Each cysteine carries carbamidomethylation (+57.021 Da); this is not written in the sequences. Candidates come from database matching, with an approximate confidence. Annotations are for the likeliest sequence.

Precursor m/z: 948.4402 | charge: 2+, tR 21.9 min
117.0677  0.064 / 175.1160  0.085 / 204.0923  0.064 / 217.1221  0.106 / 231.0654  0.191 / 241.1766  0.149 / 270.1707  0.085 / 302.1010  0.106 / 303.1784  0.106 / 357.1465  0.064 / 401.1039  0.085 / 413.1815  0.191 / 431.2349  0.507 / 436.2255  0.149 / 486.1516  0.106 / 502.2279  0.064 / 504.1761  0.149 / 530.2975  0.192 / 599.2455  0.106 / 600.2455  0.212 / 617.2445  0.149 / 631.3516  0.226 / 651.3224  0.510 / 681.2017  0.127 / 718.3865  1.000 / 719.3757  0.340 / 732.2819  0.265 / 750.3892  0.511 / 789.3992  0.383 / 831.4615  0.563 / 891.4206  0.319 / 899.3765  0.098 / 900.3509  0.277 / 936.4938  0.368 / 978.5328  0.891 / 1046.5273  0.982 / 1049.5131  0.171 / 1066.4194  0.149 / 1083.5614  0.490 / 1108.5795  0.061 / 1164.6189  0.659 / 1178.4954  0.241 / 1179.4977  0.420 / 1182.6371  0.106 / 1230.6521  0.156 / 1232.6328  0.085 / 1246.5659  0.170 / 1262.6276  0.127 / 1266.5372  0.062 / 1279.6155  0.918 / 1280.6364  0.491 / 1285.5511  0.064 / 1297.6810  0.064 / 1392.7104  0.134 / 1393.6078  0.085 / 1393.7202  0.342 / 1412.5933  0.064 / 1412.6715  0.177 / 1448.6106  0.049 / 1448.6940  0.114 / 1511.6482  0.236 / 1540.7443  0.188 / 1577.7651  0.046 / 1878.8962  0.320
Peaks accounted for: 175.1160: y1, 303.1784: y2, 431.2349: y3, 530.2975: y4, 631.3516: y5, 718.3865: y6, 831.4615: y7, 978.5328: y8, 1164.6189: y10, 1279.6155: y11, 1392.7104: y12, 231.0654: b2, 302.1010: b3, 504.1761: b4, 617.2445: b5, 732.2819: b6, 1178.4954: b10, 1577.7651: y13-17, 599.2455: b5-18, 900.3509: b8-18, 502.2279: int DAW[Oxidation]L
Suggested sequence: DDAW[Oxidation]LDGEFISTVQQR
Confidence: 90%
Not ruled out: none
Modifications: oxidation on W4; Molecular formula: C82H122N22O30; Explained intensity: 43%; Bonds covered: 13 of 15; Observed mass: 1894.866 Da; Order not shown by the fragments: G7-E8

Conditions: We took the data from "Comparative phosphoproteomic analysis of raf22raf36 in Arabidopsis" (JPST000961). The sample material stems from Arabidopsis thaliana. Protease used: trypsin. What were the spectra measured on? TripleTOF 5600.